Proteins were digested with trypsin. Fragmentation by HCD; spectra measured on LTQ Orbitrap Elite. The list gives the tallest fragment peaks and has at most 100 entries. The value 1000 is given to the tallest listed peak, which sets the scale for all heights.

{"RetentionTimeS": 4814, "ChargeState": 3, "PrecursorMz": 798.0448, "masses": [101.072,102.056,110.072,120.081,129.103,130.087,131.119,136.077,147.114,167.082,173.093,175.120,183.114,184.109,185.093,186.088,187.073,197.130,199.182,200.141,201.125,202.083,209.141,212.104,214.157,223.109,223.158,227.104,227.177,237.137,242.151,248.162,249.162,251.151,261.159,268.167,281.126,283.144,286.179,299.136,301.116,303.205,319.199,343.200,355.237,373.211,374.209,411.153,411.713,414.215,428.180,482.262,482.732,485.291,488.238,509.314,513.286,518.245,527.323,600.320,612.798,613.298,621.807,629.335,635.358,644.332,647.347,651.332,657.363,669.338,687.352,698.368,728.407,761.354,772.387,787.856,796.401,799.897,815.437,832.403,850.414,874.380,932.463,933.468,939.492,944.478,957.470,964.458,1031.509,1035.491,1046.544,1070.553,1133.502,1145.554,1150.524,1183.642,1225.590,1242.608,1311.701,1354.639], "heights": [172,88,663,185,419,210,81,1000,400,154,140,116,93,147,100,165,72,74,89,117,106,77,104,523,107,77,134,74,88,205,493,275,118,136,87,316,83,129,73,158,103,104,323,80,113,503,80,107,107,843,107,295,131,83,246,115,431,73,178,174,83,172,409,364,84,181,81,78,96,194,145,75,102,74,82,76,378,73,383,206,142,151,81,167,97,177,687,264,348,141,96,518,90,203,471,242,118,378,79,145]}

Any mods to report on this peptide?
No modification to report.

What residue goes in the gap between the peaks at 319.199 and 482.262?
The peaks are 163.063 apart, matching tyrosine (Y) with residue mass 163.063.

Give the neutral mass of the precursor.
Take the m/z, subtract 1.00728, multiply what remains by 3, and you get 2391.113 Da.

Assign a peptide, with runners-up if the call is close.
1) YIHVSSYNADPNSESVFYATK [99%]

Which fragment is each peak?
imm. E	102.056
imm. H	110.072
imm. F	120.081
y1-H2O	129.103
y1-NH3	130.087
imm. Y	136.077
y1	147.114
internal PN-CO	184.109
internal NA	186.088
internal AD	187.073
internal NS	202.083
internal HV-CO	209.141
internal PN	212.104
internal IH-CO	223.158
internal HV	237.137
y2	248.162
a2	249.162
internal IH	251.151
internal PNS-H2O	281.126
internal PNS	299.136
internal NAD	301.116
y3	319.199
b3	414.215
internal PNSE	428.180
y4	482.262
b8²⁺	482.732
a4	485.291
b4	513.286
b5	600.320
y11-H2O²⁺	612.798
y11-NH3²⁺	613.298
y11²⁺	621.807
y5	629.335
b6-H2O	669.338
b6	687.352
y6	728.407
y7	815.437
b7-H2O	832.403
b7	850.414
y8	944.478
b8	964.458
y9	1031.509
b9	1035.491
b10-NH3	1133.502
y10	1145.554
b10	1150.524
y11-NH3	1225.590
y11	1242.608
Further peaks fit a co-eluting peptide: ATIQILGQQGVDPEK, 2+, precursor 798.93. Ions: b2 173.093, b3 286.179, y3 373.211, y4 488.238, b5 527.323, y6 644.332, y7 772.387, y9 957.470, y10 1070.553, y11 1183.642, y12 1311.701